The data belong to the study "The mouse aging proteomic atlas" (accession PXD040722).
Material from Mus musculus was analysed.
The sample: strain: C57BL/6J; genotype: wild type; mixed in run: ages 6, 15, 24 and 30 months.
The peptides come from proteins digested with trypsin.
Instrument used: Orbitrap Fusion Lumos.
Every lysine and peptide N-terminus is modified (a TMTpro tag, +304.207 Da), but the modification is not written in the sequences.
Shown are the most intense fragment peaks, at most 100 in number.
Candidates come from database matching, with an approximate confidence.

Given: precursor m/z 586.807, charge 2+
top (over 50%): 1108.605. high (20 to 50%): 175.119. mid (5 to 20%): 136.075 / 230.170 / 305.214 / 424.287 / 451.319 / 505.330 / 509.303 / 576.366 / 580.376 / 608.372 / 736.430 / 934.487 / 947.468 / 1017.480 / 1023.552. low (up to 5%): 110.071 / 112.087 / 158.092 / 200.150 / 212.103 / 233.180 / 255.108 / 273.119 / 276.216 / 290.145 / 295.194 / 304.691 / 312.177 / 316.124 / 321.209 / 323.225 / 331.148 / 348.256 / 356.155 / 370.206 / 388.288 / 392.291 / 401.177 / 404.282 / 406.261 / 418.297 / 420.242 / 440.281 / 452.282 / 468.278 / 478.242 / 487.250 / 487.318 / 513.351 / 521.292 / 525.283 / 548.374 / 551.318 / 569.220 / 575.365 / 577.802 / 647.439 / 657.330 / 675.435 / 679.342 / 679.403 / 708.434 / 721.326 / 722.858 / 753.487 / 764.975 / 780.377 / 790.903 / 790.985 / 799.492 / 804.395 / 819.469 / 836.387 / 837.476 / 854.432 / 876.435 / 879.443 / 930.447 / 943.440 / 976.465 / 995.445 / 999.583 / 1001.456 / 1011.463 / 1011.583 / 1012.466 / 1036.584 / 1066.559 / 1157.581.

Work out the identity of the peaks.
y1 +R	175.12
y2 +D	290.15
y6	721.33
b1 +F	452.28
b2 +G	509.30
b3 +V	608.37
b4 +Q	736.43
y1-NH3	158.09
y2-NH3	273.12
y6-CH4SO	657.33
b5-CH4SO	819.47
a1	424.29
a3	580.38
a4	708.43
p-H2O(2+)	577.80
imm R-NH3	112.09
cleaved tag	305.21

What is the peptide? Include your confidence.
FGVQM[Oxidation]DR 98%

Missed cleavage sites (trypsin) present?
Missed cleavages: none.